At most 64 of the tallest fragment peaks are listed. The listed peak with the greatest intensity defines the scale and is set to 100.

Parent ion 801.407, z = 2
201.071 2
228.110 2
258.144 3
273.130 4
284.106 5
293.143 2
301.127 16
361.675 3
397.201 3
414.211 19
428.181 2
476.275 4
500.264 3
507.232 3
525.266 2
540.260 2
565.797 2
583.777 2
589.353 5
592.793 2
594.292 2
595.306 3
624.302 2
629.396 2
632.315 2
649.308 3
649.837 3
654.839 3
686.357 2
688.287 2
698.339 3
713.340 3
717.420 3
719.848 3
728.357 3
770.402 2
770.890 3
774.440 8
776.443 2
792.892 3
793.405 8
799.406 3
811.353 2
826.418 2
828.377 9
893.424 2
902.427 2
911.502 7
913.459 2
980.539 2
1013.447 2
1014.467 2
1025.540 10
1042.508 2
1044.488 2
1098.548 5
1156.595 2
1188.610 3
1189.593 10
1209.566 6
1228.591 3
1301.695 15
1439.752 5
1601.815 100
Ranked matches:
#1 YHIYNHGQLTVEK (prob. 99%)
Calculated mass: 1600.7998 Da; Share of listed intensity explained: 67%; Cleavages seen: 9 of 12; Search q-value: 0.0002; Precursor neutral mass: 1600.799 Da
Peak assignments:
258.144	y2-H2O
273.130	a2
301.127	b2
414.211	b3
476.275	y4
507.232	b8^2+
589.353	y5
654.839	b11-H2O^2+
717.420	y6
719.848	b12-NH3^2+
728.357	b12^2+
774.440	y7
792.892	prec-NH3^2+
811.353	b6-NH3
828.377	b6
911.502	y8
1013.447	b8
1025.540	y9
1188.610	y10
1209.566	b10-H2O
1301.695	y11
1601.815	prec

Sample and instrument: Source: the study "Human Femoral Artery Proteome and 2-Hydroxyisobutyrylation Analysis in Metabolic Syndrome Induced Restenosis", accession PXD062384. Sample from Homo sapiens. Protease for the digest: trypsin. For these measurements the instrument was timsTOF Pro. Note that fragments of known charge are reported as if singly charged.